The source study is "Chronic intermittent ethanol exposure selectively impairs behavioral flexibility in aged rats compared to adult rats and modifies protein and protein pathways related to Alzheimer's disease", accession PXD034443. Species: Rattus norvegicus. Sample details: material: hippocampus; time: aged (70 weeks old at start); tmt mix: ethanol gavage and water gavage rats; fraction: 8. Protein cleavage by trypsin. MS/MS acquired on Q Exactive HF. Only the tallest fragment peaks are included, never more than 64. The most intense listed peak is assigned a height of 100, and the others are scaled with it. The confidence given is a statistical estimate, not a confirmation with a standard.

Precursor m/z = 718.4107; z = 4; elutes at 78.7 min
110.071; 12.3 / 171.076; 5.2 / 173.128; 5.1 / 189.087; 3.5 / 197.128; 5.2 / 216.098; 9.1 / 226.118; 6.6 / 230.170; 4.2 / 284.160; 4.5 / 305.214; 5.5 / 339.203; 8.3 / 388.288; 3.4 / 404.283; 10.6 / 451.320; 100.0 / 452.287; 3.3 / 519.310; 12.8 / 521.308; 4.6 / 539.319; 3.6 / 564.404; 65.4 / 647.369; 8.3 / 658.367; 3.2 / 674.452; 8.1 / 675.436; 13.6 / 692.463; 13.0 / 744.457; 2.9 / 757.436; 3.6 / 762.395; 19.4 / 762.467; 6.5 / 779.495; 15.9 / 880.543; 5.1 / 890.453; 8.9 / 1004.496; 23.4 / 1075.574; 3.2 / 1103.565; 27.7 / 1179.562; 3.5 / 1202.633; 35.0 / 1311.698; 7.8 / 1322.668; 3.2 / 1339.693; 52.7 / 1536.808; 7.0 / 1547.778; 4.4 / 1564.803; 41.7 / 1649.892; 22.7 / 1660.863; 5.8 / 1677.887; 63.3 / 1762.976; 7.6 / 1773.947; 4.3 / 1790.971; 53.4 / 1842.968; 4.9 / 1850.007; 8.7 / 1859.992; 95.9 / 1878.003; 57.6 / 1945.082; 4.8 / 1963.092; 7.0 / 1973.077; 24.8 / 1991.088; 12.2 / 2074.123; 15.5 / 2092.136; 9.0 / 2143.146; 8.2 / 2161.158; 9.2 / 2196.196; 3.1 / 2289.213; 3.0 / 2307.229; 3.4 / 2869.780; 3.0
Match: [TMTpro]-VDQDQNVVHPQLLSLTSQLK[TMTpro] (0.99)
Bond coverage: 18 of 19
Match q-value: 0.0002
From protein: Solute carrier family 12 member 5 (Slc12a5, Q63633)
Position in protein: 703-722
Residues the ladder does not order: P10-Q11
Peak labels: {"110.071": "immonium H", "171.076": "internal-TS-H2O", "189.087": "internal-TS", "216.098": "internal-SQ", "226.118": "internal-PQ", "305.214": "intact tag", "339.203": "internal-PQL", "404.283": "b_1", "451.320": "y_1", "452.287": "internal-PQLL", "519.310": "b_2", "539.319": "internal-PQLLS", "564.404": "y_2", "647.369": "b_3", "674.452": "y_3-H2O", "675.436": "y_3-NH3", "692.463": "y_3", "762.395": "b_4", "762.467": "y_4-NH3", "779.495": "y_4", "880.543": "y_5", "890.453": "b_5", "1004.496": "b_6", "1075.574": "a_7", "1103.565": "b_7", "1202.633": "b_8", "1311.698": "a_9", "1322.668": "b_9-NH3", "1339.693": "b_9", "1536.808": "a_11", "1547.778": "b_11-NH3", "1564.803": "b_11", "1649.892": "a_12", "1660.863": "b_12-NH3", "1677.887": "b_12", "1762.976": "a_13", "1773.947": "b_13-NH3", "1790.971": "b_13", "1850.007": "a_14", "1859.992": "b_14-H2O", "1878.003": "b_14", "1963.092": "a_15", "1973.077": "b_15-H2O", "1991.088": "b_15", "2074.123": "b_16-H2O", "2092.136": "b_16", "2161.158": "b_17-H2O", "2289.213": "b_18-H2O", "2307.229": "b_18"}